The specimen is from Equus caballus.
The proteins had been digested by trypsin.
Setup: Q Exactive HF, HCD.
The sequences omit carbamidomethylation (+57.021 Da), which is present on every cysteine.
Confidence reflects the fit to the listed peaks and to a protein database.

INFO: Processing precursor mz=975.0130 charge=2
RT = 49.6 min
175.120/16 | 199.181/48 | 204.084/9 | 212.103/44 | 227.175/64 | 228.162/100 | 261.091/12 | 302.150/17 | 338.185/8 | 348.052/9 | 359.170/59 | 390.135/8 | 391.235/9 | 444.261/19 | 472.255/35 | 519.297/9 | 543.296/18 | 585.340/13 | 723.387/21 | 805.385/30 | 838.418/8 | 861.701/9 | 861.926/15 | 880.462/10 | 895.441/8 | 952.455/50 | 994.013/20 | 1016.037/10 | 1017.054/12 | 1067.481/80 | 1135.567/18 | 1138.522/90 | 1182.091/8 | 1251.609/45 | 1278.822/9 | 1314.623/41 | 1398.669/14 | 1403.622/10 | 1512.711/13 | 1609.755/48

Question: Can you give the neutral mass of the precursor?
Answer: 1948.011 Da, where the mass equals 2 times (m/z − 1.00728).

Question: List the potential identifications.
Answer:
- LILPNFLAN(+0.98)GGDGFQMIK: 0.99

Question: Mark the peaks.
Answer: 391.235 y3, 519.297 y4, 723.387 y6, 838.418 y7, 895.441 y8, 952.455 y9, 1067.481 y10, 1138.522 y11, 1251.609 y12, 1398.669 y13, 1512.711 y14, 1609.755 y15, 805.385 y15 2+, 861.926 y16 2+, 227.175 b2, 199.181 a2, 212.103 int. PN, 359.170 int. PNF, 472.255 int. LPNF, 543.296 int. PNFLA

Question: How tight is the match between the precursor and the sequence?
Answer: The m/z should be 975.0137 in theory, so the error is -0.7 ppm.

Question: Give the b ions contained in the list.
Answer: b2.

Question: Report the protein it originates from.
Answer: 5'-nucleotidase (NT5E, A0A3Q2H8Y8), residues 665 to 682; number of other genes with the same peptide: 2.